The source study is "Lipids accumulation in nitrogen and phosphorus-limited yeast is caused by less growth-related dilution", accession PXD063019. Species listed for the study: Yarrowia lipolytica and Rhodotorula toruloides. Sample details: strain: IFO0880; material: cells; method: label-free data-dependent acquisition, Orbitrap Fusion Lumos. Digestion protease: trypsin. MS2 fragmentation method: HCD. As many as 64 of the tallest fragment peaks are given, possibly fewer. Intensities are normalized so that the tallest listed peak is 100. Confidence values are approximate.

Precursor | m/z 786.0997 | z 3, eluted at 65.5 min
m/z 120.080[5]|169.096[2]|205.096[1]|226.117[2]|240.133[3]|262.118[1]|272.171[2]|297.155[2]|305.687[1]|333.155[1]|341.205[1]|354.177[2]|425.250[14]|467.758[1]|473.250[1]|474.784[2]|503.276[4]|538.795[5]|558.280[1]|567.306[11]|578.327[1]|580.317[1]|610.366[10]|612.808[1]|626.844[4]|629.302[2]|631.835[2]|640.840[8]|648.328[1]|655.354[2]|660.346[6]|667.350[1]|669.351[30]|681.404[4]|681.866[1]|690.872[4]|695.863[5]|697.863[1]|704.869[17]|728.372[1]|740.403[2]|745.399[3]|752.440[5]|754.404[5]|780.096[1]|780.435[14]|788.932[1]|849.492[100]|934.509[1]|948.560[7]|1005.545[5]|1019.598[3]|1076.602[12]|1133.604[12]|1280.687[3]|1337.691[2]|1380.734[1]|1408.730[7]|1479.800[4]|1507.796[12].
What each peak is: 272.171 -> y(2) +PR | 610.366 -> y(6) | 305.687 -> y(6)(2+) | 681.404 -> y(7) +A | 341.205 -> y(7)(2+) | 752.440 -> y(8) +A | 849.492 -> y(9) +P | 425.250 -> y(9)(2+) | 948.560 -> y(10) +V | 474.784 -> y(10)(2+) | 1019.598 -> y(11) +A | 1479.800 -> y(17) | 740.403 -> y(17)(2+) | 788.932 -> y(18)(2+) +P | 580.317 -> b(5) | 667.350 -> b(6) +S | 780.435 -> b(7) +L | 934.509 -> b(9) +PG | 467.758 -> b(9)(2+) | 1005.545 -> b(10) +A | 503.276 -> b(10)(2+) | 538.795 -> b(11)(2+) +A | 1133.604 -> b(12) +G | 567.306 -> b(12)(2+) | 640.840 -> b(13)(2+) +F | 1337.691 -> b(14) +G | 669.351 -> b(14)(2+) | 1408.730 -> b(15) +A | 704.869 -> b(15)(2+) | 1507.796 -> b(16) +V | 754.404 -> b(16)(2+) | 631.835 -> b(13)-H2O(2+) | 660.346 -> b(14)-H2O(2+) | 695.863 -> b(15)-H2O(2+) | 745.399 -> b(16)-H2O(2+) | 1380.734 -> a(15) | 780.096 -> prec-H2O(3+) | 169.096 -> internal PA | 205.096 -> internal GF | 226.117 -> internal PQ | 240.133 -> internal PAA | 262.118 -> internal GFG | 297.155 -> internal PGAA | 333.155 -> internal AGFG | 354.177 -> internal PGAAG | 120.080 -> Imm-F
Possible peptides: {"RPTPQSLPGAAGFGAVPAAPAGIPR": "99%"}
Chemical formula: C106H170N32O29
Monoisotopic mass: 2355.2811 Da
Share of listed intensity explained: 90%
Bond coverage: 16 of 24
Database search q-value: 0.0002
Neutral mass: 2355.277 Da